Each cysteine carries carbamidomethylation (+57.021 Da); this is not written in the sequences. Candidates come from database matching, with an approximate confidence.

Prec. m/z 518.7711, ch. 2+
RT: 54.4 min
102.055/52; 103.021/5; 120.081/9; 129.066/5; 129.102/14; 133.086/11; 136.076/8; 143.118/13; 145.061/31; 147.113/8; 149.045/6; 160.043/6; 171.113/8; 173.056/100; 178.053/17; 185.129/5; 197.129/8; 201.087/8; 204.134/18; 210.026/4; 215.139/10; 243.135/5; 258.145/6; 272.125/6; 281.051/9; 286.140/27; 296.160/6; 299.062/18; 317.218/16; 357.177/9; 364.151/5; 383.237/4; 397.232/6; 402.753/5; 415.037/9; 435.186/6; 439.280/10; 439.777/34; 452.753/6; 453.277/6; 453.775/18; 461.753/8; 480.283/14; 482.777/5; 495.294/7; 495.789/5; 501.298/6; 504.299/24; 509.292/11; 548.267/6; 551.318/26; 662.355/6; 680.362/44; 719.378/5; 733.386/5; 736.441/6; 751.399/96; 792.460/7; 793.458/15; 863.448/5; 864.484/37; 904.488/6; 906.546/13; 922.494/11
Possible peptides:
1) (+43.01)-EIAEAYLGK, 0.90
Mods: carbamylation on the N-terminus; Chemical formula: C46H73N11O16; Calculated monoisotopic mass: 1035.5237 Da; Error: +3.8 ppm; Explained intensity: 62%; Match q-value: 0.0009; Protein match: Heat shock cognate 71 kDa protein (HSPA8, P11142)
Peak assignments:
| m/z | ion |
|---|---|
| 102.055 | Imm-E |
| 129.102 | y1-H2O |
| 136.076 | Imm-Y |
| 143.118 | int LG-CO |
| 145.061 | a1 |
| 147.113 | y1 |
| 171.113 | int LG |
| 173.056 | b1 |
| 185.129 | int IA |
| 201.087 | int AE |
| 204.134 | y2 |
| 258.145 | a2 |
| 272.125 | int AEA |
| 286.140 | b2 |
| 317.218 | y3 |
| 357.177 | b3 |
| 364.151 | int EAY |
| 435.186 | int AEAY |
| 480.283 | y4 |
| 551.318 | y5 |
| 662.355 | y6-H2O |
| 680.362 | y6 |
| 733.386 | y7-H2O |
| 751.399 | y7 |
| 864.484 | y8 |

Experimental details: Taxon: Homo sapiens. Human ileum-derived organoids with doxycycline-inducible NEUROG3 were differentiated into enteroendocrine cells to study prohormone processing. CRISPR-Cas9 knockouts of hormone-processing proteases (PCSK1, PCSK2, PCSK1/PCSK2, CPE, CPB1 and others) were compared with parental and wild-type sibling clones by peptidomics of intracellular lysates and stimulated secretomes, in technical triplicates. Experimental condition: genotype: CPE knockout. Proteolysis: trypsin. Spectra were acquired on Orbitrap Exploris 480.